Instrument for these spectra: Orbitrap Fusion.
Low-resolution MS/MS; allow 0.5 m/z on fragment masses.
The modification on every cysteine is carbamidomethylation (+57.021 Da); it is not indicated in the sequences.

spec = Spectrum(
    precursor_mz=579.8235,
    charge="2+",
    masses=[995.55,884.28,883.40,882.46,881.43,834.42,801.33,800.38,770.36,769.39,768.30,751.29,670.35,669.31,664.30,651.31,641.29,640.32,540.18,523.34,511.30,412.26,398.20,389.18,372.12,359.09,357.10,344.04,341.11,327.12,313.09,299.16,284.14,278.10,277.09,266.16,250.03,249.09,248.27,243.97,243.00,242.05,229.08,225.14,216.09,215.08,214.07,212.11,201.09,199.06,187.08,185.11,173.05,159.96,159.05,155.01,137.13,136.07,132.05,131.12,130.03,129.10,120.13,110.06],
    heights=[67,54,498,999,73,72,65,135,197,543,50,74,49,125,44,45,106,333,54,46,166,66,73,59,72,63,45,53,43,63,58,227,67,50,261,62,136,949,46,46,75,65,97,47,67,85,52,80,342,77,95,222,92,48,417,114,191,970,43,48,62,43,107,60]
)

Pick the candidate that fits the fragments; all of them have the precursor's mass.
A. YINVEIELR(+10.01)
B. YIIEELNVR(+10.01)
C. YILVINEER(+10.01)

Answer: B
Matching b and y ions: 7 for A, 9 for B and 6 for C.

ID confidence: near certain
Fragment matches:
185.11	y1
249.09	a2
266.16	y2-18
277.09	b2
284.14	y2
372.12	b3-18
398.20	y3
511.30	y4
640.32	y5
641.29	y5 iso1
751.29	y6-18
769.39	y6
770.36	y6 iso1
882.46	y7
883.40	y7 iso1
995.55	y8